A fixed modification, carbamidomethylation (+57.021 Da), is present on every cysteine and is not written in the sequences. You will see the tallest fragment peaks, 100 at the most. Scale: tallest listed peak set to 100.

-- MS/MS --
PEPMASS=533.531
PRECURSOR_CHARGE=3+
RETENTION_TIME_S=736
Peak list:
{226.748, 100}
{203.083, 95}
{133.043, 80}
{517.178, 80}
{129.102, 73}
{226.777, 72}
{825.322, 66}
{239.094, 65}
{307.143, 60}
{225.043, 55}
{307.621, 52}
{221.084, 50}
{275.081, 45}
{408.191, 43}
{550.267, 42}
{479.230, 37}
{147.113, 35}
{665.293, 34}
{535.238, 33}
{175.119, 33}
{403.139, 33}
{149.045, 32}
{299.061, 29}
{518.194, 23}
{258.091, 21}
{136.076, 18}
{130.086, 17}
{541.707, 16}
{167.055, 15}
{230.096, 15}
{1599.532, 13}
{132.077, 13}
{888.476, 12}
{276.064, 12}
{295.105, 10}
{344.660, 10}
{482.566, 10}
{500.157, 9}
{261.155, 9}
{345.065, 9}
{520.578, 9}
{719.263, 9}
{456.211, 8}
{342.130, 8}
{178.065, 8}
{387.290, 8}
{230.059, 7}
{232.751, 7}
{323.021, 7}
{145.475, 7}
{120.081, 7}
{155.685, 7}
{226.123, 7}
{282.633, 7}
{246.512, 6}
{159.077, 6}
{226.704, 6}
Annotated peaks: 147.113 y1 +K, 307.143 y2 +C, 408.191 y3 +T, 479.230 y4 +A, 550.267 y5 +A, 665.293 y6 +D, 825.322 y7 +C, 541.707 y9^2+ +PC, 275.081 b2 +NC, 403.139 b3 +Q, 517.178 b4 +N, 129.102 y1-H2O, 130.086 y1-NH3, 500.157 b4-NH3, 133.043 imm(C(cam))
Match: NCQNPCCDAATCK
Match confidence: 99%
Modifications: only the fixed ones
Monoisotopic mass: 1597.5742 Da
Specificity: one end was not made by the enzyme

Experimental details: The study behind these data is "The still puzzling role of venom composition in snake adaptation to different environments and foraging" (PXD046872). Conditions of this sample: material: venom (pooled per species); extract: in-solution tryptic digest (FASP); setting: wild-caught, Amazon rainforest. The digest was prepared with trypsin. Instrument used: Orbitrap Exploris 480.